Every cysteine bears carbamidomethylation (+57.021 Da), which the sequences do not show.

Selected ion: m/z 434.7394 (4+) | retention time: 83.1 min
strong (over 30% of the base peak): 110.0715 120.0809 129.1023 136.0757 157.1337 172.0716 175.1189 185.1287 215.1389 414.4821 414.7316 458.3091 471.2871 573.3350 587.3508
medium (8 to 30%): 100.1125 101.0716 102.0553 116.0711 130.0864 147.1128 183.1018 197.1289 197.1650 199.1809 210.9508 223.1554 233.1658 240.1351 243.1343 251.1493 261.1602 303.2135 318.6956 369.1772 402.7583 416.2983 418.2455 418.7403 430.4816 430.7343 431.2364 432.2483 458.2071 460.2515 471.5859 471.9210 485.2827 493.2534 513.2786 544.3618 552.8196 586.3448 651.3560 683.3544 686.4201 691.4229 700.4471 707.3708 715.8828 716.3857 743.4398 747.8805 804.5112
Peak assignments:
y1	175.1189
Y immonium	136.0757
F immonium	120.0809
H immonium	110.0715
y7^2	471.2871
E immonium	102.0553
y5	691.4229
y2	303.2135
y3	416.2983
p-NH3^4	430.4816
y6	804.5112
y10-CH4SO^2	651.3560
y11^2	747.8805
y10^2	683.3544
y4	544.3618
y6^2	402.7583
y11-CH4SO^2 iso1	716.3857
y8^2	552.8196
p-NH3^4 iso1	430.7343
p-CH4SO^4	418.7403
Q immonium	101.0716
y11-CH4SO^2	715.8828
b7-NH3^2	458.2071
Best hit: KLENM(+15.99)YHLFQLKR
Estimated probability: 0.99
Mods: oxidation on M5
Monoisotopic mass: 1734.9239 Da
Precursor error: +2.6 ppm
Matched intensity: 43%
Protein: Spectrin beta chain, erythrocytic (SPTB, P11277)
Protein's organism: Homo sapiens
Measured neutral mass: 1734.928 Da
Residues the ladder does not order: K1-L2, N4-M5

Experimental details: The sample was prepared from Homo sapiens. Sample conditions: strain: primary erythroid progenitor (CFU-E) cells; material: whole cell lysate; clinical group: healthy donor; treatment: unstimulated, growth factor deprived; method: label-free LC-MS/MS, Q Exactive. Cleaved with trypsin. Fragmentation mode: HCD.